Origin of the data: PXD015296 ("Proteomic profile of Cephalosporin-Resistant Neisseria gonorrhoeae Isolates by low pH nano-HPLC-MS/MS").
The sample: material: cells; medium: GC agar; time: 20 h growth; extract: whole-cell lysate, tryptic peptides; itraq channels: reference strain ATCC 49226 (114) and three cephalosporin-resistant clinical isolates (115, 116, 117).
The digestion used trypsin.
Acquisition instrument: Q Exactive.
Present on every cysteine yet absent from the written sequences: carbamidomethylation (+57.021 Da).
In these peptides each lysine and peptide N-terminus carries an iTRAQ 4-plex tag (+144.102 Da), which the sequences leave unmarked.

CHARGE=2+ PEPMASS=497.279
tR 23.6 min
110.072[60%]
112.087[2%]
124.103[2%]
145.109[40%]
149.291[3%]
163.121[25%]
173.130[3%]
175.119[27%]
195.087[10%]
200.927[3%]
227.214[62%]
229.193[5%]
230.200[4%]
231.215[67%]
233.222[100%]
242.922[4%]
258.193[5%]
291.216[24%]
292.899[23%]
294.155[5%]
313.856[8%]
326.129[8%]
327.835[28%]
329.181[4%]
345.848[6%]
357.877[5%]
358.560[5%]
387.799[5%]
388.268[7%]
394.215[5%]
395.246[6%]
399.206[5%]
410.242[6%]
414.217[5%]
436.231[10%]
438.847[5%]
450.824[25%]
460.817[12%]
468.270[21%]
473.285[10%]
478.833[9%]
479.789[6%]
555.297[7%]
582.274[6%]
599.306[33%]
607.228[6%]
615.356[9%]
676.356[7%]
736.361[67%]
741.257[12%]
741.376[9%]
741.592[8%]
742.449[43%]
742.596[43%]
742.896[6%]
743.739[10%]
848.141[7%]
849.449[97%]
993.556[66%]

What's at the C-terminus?
Arginine (R).

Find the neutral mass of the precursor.
992.543 Da, where the mass equals 2 times (m/z − 1.00728).

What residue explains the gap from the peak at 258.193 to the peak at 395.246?
The match is histidine (H): gap 137.053, residue mass 137.059.

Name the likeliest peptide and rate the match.
LHMGHVR
Confidence: probable, 90%

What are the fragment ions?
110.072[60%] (immonium H)
112.087[2%] (immonium R-NH3)
124.103[2%] (none)
145.109[40%] (whole tag)
149.291[3%] (none)
163.121[25%] (none)
173.130[3%] (none)
175.119[27%] (y1)
195.087[10%] (none)
200.927[3%] (none)
227.214[62%] (none)
229.193[5%] (none)
230.200[4%] (a1)
231.215[67%] (none)
233.222[100%] (none)
242.922[4%] (none)
258.193[5%] (b1)
291.216[24%] (none)
292.899[23%] (none)
294.155[5%] (GHV internal)
313.856[8%] (none)
326.129[8%] (HMG internal)
327.835[28%] (none)
329.181[4%] (none)
345.848[6%] (none)
357.877[5%] (none)
358.560[5%] (none)
387.799[5%] (none)
388.268[7%] (none)
394.215[5%] (y3-NH3)
395.246[6%] (b2)
399.206[5%] (none)
410.242[6%] (none)
414.217[5%] (none)
436.231[10%] (none)
438.847[5%] (none)
450.824[25%] (none)
460.817[12%] (none)
468.270[21%] (y4)
473.285[10%] (none)
478.833[9%] (none)
479.789[6%] (none)
555.297[7%] (none)
582.274[6%] (y5-NH3)
599.306[33%] (y5)
607.228[6%] (none)
615.356[9%] (none)
676.356[7%] (none)
736.361[67%] (y6)
741.257[12%] (none)
741.376[9%] (none)
741.592[8%] (none)
742.449[43%] (none)
742.596[43%] (none)
742.896[6%] (none)
743.739[10%] (none)
848.141[7%] (none)
849.449[97%] (none)
993.556[66%] (parent)

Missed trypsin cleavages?
No.